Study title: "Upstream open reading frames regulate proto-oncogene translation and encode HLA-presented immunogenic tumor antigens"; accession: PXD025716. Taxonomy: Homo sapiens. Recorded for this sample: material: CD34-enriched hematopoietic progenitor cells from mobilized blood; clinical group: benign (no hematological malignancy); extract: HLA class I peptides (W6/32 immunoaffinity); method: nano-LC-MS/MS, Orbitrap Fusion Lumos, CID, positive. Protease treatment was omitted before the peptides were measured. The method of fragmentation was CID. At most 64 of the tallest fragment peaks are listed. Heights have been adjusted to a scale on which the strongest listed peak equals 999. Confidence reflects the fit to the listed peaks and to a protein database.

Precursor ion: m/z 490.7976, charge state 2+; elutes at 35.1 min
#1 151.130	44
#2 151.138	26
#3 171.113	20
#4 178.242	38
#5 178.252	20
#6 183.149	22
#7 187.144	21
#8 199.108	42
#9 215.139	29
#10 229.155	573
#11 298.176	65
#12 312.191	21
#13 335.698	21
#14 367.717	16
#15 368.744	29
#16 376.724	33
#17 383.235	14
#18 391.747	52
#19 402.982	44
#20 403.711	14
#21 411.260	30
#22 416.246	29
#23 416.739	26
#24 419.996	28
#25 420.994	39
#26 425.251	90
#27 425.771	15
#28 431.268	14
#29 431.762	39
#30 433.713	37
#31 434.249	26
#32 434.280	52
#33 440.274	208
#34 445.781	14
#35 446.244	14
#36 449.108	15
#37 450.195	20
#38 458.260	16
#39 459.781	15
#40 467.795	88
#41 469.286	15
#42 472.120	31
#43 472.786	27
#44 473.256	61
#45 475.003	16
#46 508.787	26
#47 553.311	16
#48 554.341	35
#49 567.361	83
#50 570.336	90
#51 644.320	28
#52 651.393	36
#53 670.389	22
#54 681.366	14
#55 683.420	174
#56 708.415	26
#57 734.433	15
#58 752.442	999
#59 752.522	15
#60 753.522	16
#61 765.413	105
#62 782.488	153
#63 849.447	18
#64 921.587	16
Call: TPVLRGQPI [0.99]
Mods: none
Formula: C44H77N13O12
Calculated mass: 979.5815 Da
Mass error: -0.8 ppm
Explained intensity: 70%
Organism: Homo sapiens
Fragment matches: 171.113 a2, 199.108 b2, 229.155 y2, 298.176 b3, 367.717 b7-H2O^2, 376.724 b7^2, 383.235 y7-NH3^2, 391.747 y7^2, 411.260 b4, 416.246 b8-H2O^2, 416.739 b8-NH3^2, 425.251 b8^2, 431.762 y8-NH3^2, 440.274 y8^2, 553.311 y5-NH3, 567.361 b5, 570.336 y5, 651.393 int(PVLRGQ), 683.420 y6, 734.433 b7-H2O, 752.442 b7, 782.488 y7